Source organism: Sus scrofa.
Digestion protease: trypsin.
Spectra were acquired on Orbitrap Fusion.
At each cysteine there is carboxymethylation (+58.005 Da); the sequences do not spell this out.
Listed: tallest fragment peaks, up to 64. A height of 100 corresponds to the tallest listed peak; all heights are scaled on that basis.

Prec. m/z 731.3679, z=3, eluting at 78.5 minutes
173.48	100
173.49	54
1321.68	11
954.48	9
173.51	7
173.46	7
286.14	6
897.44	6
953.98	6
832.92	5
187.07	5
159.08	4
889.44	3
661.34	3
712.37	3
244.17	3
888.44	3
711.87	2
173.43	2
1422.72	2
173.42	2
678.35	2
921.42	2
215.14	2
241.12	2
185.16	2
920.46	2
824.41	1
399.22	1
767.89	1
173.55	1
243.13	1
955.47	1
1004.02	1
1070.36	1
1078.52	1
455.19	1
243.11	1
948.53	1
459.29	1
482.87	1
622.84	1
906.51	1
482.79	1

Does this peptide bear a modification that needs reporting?
No, nothing to report.

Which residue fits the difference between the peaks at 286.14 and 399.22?
A residue mass of 113.08, that of leucine or isoleucine (L/I), matches the observed gap of 113.08.

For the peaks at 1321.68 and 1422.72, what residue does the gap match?
The step is 101.04; threonine (T) has residue mass 101.05 and matches it.

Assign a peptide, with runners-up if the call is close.
DAVLENQTPEFFQDVSKPK
Posterior probability: 99%

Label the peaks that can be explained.
244.17 y2, 459.29 y4, 1321.68 y11, 661.34 y11++, 1422.72 y12, 711.87 y12++, 832.92 y14++, 897.44 y15++, 953.98 y16++, 187.07 b2, 286.14 b3, 399.22 b4, 824.41 y14-NH3++, 888.44 y15-H2O++, 159.08 a2, 712.37 y12++ isotope, 954.48 y16++ isotope

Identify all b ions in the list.
b2, b3 and b4.

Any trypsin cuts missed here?
Missed sites: 0.

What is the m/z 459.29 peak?
m/z 459.29, ion y4, the last 4 residues (SKPK), charge 1+.